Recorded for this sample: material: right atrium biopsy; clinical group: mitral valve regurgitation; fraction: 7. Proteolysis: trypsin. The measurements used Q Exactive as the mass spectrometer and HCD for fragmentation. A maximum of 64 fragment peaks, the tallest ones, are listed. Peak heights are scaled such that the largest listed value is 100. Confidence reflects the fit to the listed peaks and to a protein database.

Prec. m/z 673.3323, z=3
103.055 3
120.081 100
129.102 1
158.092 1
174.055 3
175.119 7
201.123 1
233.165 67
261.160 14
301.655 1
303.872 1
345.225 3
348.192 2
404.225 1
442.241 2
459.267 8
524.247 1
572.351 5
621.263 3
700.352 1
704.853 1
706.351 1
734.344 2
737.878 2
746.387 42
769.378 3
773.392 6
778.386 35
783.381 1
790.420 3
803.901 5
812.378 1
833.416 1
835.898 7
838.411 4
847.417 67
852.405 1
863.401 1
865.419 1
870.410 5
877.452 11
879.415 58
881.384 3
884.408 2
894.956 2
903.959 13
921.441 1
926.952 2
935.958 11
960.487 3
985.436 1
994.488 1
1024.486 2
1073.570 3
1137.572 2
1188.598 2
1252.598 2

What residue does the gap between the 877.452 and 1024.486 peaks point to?
The step is 147.034; methionine (M) with oxidation has residue mass 147.035 and matches it.

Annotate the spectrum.
y1 = 175.119, y3 = 345.225, y4 = 459.267, y5 = 572.351, y6 = 790.420, y7 = 877.452, y8 = 1024.486, y9 = 1137.572, y10 = 1252.598, y11++ = 704.853, y12++ = 778.386, y13++ = 835.898, y14++ = 879.415, y15++ = 935.958, b2 = 261.160, b3 = 348.192, y1-NH3 = 158.092, y4-NH3 = 442.241, y6-NH3 = 773.392, y8-CH4SO = 960.487, y9-CH4SO = 1073.570, y10-CH4SO = 1188.598, y12-CH4SO++ = 746.387, y12-H2O++ = 769.378, y13-CH4SO++ = 803.901, y14-CH4SO++ = 847.417, y14-H2O++ = 870.410, y15-CH4SO++ = 903.959, y15-H2O++ = 926.952, b7-H2O = 863.401, a2 = 233.165, int LS = 201.123, immonium F = 120.081

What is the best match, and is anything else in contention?
#1 FLSDFRDLM[Oxidation]SW[Dioxidation]INGIR - 0.90